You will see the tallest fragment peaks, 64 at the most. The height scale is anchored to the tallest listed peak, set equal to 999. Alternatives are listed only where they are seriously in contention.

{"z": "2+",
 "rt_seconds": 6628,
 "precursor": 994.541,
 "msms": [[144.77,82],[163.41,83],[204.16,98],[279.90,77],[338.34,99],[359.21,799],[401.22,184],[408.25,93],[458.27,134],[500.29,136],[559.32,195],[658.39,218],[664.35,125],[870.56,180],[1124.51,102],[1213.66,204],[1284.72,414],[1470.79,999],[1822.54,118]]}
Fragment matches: 359.21 (y3 +PSR); 458.27 (y4 +V); 559.32 (y5 +T); 658.39 (y6 +V); 1284.72 (y12); 1470.79 (y14 +GE); 401.22 (b4-H2O); 500.29 (b5-H2O)
ID: LGFTVGEADDLLVVTVPSR (highly likely, 90%)
Mods: none
Explained intensity: 71%
Cleavages seen: 6 of 18
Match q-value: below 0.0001
Source protein: Phenylalanine--tRNA ligase beta subunit (pheT, P17922)
Position in protein: 441-459
Organism: Bacillus subtilis
Residues whose order the peaks leave open: L1-V5, G6-E7, A8-V13, P17-R19

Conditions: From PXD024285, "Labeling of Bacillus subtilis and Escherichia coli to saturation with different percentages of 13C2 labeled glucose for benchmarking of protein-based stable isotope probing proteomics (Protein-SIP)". Species listed for the study: Escherichia coli and Bacillus subtilis subsp. subtilis 6051-HGW. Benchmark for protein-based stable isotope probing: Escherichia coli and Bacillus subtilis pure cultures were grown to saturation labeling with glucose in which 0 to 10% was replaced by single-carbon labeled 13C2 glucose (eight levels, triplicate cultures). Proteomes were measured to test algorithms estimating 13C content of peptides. Experimental condition: strain: ATCC 6051; material: cells; medium: Bacillus minimal medium with glucose; treatment: glucose-2-13C labeling; dose: 0% 13C2 glucose (natural abundance). Protein cleavage by trypsin. Instrument: Q Exactive Plus (fragmentation by HCD).